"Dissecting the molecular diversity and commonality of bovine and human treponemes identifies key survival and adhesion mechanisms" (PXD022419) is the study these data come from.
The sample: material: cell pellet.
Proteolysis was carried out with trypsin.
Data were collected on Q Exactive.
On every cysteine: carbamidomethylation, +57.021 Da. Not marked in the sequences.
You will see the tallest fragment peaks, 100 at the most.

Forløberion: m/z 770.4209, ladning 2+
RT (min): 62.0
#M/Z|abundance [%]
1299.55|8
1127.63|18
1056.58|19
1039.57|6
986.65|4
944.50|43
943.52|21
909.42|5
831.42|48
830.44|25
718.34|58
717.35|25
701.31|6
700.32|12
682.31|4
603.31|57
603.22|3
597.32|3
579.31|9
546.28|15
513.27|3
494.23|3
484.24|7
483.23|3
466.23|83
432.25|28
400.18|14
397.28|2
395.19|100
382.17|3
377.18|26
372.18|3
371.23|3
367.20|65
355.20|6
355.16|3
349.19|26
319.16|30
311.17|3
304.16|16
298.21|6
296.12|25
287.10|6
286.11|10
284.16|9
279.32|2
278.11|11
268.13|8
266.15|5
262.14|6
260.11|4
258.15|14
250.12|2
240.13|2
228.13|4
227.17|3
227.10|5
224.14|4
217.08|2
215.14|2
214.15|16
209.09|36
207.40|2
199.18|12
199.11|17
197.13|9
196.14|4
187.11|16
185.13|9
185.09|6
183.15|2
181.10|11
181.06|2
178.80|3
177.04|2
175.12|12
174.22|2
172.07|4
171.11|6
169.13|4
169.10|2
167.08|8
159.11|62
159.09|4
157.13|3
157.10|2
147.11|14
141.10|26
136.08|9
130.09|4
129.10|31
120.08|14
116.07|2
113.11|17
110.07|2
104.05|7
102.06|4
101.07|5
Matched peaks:
b4-H2O	395.19
b5-H2O	466.23
int SV-CO	159.11
y6	603.31
b2-H2O	209.09
y1-H2O	129.10
y3	319.16
y4	432.25
b3-H2O	296.12
y8	830.44
y7	717.35
y9	943.52
y10	1056.58
y11	1127.63
a2	199.11
int SV	187.11
y5	546.28
int SVA	258.15
int NLGD	400.18
y1	147.11
int LI-CO	199.18
y7-NH3	700.32
int NGN	286.11
b6-H2O	579.31
int AL	185.13
int PSV	284.16
int PS-H2O	167.08
b5	484.24
y2	262.14
y10-NH3	1039.57
int ALI	298.21
int PSVA	355.20
int VA	171.11
int PS	185.09
int PSV-H2O	266.15
b2	227.10
a1	102.06
int NG	172.07
y1-NH3	130.09
int IN	228.13
b6	597.32
int AL-CO	157.13
int LI	227.17
int SVAL	371.23
int SVA-H2O	240.13
int SV-H2O	169.10
int PS-CO	157.10
Call: EPSVALIINGNLGDK
Confidence: 99%
Other contenders: none found
PTMs: none
Elemental formula: C67H114N18O23
Cleavages seen: 12 of 14
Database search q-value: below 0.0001
Protein match: ABC transporter substrate-binding protein PnrA-like domain-containing protein (HMPREF9195_01189, A0AA87NRV4)
Position in protein: 30-44
Order not shown by the fragments: E1-P2, S3-V4